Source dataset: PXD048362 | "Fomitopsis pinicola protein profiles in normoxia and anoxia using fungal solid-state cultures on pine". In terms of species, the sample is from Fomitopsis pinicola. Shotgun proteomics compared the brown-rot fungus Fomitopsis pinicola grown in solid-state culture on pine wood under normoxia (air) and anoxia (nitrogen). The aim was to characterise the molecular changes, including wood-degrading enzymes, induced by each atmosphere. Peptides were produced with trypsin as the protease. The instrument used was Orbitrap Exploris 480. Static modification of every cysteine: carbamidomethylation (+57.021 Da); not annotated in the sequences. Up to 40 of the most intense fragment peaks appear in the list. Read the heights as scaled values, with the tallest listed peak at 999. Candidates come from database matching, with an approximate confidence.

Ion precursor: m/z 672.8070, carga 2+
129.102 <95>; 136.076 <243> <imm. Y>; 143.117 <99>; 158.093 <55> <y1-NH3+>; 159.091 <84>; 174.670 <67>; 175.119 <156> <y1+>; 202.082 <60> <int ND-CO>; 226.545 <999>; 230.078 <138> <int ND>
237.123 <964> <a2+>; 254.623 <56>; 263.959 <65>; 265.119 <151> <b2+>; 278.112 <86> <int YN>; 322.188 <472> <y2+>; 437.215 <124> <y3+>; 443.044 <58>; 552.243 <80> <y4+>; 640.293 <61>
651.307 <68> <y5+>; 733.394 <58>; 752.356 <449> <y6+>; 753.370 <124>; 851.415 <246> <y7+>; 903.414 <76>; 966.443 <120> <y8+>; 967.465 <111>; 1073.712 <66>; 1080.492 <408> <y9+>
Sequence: TYNDVTVN[Deamidated]DFR
Match probability: 0.99
Chemical formula: C58H85N15O22 | Theoretical neutral mass: 1343.5994 Da | Precursor mass error: +0.1 ppm | Explained intensity: 65% | Backbone bonds with an ion: 9 of 10 | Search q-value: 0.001 | Source protein: Linoleate diol synthase (FOMPIDRAFT_99109, S8FQU7) | Precursor neutral mass: 1343.599 Da | Order not shown by the fragments: T1-Y2